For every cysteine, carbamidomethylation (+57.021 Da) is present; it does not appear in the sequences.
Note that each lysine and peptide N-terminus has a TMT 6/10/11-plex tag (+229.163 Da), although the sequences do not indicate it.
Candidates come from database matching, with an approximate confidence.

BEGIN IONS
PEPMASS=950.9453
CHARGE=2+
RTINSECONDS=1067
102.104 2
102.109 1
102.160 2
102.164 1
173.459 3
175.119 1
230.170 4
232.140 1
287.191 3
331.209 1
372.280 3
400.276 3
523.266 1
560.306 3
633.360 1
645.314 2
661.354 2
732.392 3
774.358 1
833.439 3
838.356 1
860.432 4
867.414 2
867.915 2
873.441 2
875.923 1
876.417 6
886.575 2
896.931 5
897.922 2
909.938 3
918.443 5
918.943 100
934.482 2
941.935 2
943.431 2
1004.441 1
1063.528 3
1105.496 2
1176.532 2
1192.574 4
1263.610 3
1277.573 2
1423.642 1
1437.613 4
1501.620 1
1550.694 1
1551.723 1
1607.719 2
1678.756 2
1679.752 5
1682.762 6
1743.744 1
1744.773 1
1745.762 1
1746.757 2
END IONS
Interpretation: GICTATTEEACM[Oxidation]VGR
Confidence in the match: 0.99
Modifications: oxidation on M12; Elemental formula: C72[13C]4H130N21[15N]O28S3; Theoretical neutral mass: 1899.8692 Da; Mass error: +3.6 ppm; Intensity explained: 70%; Bonds covered: 14 of 14; Protein: Prostate and testis expressed protein 1 (PATE1, Q8WXA2); Protein positions: 65-79; Organism: Homo sapiens
Peak labels: 175.119 (y1), 230.170 (whole tag), 232.140 (y2), 287.191 (b1), 331.209 (y3), 372.280 (a2), 400.276 (b2), 560.306 (b3), 633.360 (a4), 645.314 (y6-64), 661.354 (b4), 732.392 (b5), 774.358 (y7-64), 833.439 (b6), 838.356 (y7), 918.943 (precursor-64^2+), 934.482 (b7), 941.935 (precursor-18^2+), 1004.441 (y9-64), 1063.528 (b8), 1105.496 (y10-64), 1176.532 (y11-64), 1192.574 (b9), 1263.610 (b10), 1277.573 (y12-64), 1423.642 (b11), 1437.613 (y13-64), 1501.620 (y13), 1550.694 (y14-64)

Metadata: Species: Homo sapiens. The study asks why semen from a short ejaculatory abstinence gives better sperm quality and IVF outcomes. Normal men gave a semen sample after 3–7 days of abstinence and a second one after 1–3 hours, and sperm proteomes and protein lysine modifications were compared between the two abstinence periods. Conditions of this sample: material: sperm from semen; clinical group: normal. Digestion: trypsin. Peptides were fragmented with HCD and the spectra were recorded on Orbitrap Fusion.